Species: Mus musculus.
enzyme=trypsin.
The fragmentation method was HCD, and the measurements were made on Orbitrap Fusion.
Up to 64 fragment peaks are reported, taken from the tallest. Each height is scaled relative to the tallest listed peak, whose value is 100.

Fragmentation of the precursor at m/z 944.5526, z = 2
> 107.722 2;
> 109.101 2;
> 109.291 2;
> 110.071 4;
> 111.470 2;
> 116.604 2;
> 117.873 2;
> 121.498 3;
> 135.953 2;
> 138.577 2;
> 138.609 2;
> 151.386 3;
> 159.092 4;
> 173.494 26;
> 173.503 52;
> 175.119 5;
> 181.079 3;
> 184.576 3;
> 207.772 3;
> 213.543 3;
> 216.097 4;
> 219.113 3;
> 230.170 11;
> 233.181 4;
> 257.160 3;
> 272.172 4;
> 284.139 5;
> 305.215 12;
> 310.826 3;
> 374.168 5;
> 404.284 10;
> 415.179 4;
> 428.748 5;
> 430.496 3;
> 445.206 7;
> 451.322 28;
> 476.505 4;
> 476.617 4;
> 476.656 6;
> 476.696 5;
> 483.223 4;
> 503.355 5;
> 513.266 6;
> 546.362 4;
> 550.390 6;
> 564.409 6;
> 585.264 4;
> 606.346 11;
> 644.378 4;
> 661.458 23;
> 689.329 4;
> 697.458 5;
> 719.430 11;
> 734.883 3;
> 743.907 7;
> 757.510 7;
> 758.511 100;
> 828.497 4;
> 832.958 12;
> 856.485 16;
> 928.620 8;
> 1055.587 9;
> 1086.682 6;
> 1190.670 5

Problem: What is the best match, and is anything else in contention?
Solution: ASTNAMLISAGLPPLK(tmtpro) (very strong)

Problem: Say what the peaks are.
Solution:
  216.097 internal SAG
  305.215 intact tag
  374.168 b4
  445.206 b5
  451.322 y1
  564.409 y2
  661.458 y3
  689.329 b7
  758.511 y4
  928.620 y6
  1086.682 y8

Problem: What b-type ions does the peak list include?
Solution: b4, b5 and b7.